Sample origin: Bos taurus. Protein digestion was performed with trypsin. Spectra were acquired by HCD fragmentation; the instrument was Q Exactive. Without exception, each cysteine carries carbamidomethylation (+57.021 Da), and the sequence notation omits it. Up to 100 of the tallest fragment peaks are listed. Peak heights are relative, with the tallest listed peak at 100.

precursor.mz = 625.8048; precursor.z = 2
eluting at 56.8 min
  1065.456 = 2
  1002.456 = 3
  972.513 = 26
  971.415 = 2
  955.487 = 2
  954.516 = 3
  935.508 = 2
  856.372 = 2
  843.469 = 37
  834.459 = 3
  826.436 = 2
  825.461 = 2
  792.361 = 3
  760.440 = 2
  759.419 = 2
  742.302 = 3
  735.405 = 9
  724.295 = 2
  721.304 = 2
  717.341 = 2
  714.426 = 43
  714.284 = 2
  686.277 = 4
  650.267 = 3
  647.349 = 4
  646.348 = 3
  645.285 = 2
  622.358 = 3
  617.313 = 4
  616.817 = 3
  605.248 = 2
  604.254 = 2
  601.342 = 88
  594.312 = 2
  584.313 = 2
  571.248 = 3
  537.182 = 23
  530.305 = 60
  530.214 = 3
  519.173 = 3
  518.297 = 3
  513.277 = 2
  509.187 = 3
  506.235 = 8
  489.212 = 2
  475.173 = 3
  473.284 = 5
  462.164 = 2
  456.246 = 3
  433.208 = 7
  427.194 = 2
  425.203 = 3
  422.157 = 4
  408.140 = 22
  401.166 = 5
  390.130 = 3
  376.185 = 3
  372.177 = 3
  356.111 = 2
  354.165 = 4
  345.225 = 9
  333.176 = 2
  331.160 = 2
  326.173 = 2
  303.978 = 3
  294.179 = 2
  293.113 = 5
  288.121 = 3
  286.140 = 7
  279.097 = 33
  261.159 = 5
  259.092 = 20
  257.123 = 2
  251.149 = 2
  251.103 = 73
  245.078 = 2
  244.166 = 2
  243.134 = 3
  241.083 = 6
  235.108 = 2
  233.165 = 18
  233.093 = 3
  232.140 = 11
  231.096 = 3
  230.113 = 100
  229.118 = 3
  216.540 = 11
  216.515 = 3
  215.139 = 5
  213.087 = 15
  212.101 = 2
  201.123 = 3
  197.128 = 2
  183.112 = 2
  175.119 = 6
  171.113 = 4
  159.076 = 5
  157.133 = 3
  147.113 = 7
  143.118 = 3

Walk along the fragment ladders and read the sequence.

For precursor m/z 625.8048 and charge 2+: neutral mass 1249.595 Da.

Take water plus a proton (19.018) as the start and read the y series from the C-terminus:
y1 175.119: +156.101 = R
y2 232.140: +57.021 = G
y3 345.225: +113.085 = L/I
y4 473.284: +128.059 = Q
y5 530.305: +57.021 = G
y6 601.342: +71.037 = A
y7 714.426: +113.084 = L/I
y8 843.469: +129.043 = E
y9 972.513: +129.044 = E
Subtract the last y ion from the whole peptide (MH+): 278.09 = possibly D + Y, or F + M, or M + M(+15.99)

The b ladder begins at 1.007 (a proton) and is read from the N-terminus:
b2 279.097: +278.090 = possibly D + Y, or F + M, or M + M(+15.99)
b3 408.140: +129.043 = E
b4 537.182: +129.042 = E
b5 650.267: +113.085 = L/I
b6 721.304: +71.037 = A

Together the steps give [gap 278.090]EELAGQLGR, with each open stretch written as its mass. L stands for leucine or isoleucine, which have the same mass.

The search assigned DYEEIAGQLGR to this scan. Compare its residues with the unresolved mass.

DY accounts for the 278.090 gap (calc. 278.090).
The whole peptide comes to 1249.594 Da, against 1249.595 measured.

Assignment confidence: 99%
Marked peaks: {"y6": 601.342, "a2": 251.103, "y5": 530.305, "y7": 714.426, "y8": 843.469, "b2": 279.097, "y9": 972.513, "b4": 537.182, "b3": 408.140, "EE internal": 259.092, "y2": 232.140, "y3": 345.225, "EE-H2O internal": 241.083, "y1": 175.119, "YE internal": 293.113, "y4": 473.284, "EI-CO internal": 215.139, "EEI-H2O internal": 354.165, "YEE internal": 422.157, "LG internal": 171.113, "EE-CO internal": 231.096, "EEI internal": 372.177, "a4": 509.187, "LG-CO internal": 143.118, "b5": 650.267, "b4-H2O": 519.173, "EI internal": 243.134, "b3-H2O": 390.130, "y5-NH3": 513.277, "y8-H2O": 825.461, "b6": 721.304, "y9-NH3": 955.487, "y8-NH3": 826.436, "y6-NH3": 584.313, "AGQ internal": 257.123}